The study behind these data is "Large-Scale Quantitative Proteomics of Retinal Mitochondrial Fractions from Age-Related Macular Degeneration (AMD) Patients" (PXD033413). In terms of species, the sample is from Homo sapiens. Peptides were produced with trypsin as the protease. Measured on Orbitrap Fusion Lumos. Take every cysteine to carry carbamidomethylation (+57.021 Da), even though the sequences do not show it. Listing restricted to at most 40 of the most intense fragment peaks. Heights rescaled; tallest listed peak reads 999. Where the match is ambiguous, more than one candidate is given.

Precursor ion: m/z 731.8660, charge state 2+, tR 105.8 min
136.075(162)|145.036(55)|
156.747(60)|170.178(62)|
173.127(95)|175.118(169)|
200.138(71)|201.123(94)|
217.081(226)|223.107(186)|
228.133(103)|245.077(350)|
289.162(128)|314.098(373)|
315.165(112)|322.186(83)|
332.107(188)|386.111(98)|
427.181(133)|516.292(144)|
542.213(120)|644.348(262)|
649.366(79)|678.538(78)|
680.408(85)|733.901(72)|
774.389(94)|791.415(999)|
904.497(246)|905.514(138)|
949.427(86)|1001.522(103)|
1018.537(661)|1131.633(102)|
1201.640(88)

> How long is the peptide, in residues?
12 amino acid residues.

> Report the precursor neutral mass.
From (m/z − 1.00728) × 2 we get 1461.717 Da.

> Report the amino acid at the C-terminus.
Residue: arginine (R).

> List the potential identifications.
DESLNIFQNLNR (confidence 99%)

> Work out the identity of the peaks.
y6 at 791.415, y8 at 1018.537, b3-H2O at 314.098, b2 at 245.077, y5 at 644.348, y7 at 904.497, a2 at 217.081, b3 at 332.107, y1 at 175.118, y4 at 516.292, b4-H2O at 427.181, y2 at 289.162, b5-NH3 at 542.213, int. SLN at 315.165, int. LN at 228.133, y8-NH3 at 1001.522, y9 at 1131.633, int. SL-CO at 173.127, y6-NH3 at 774.389, int. SL at 201.123, y10-NH3 at 1201.640, int. LN-CO at 200.138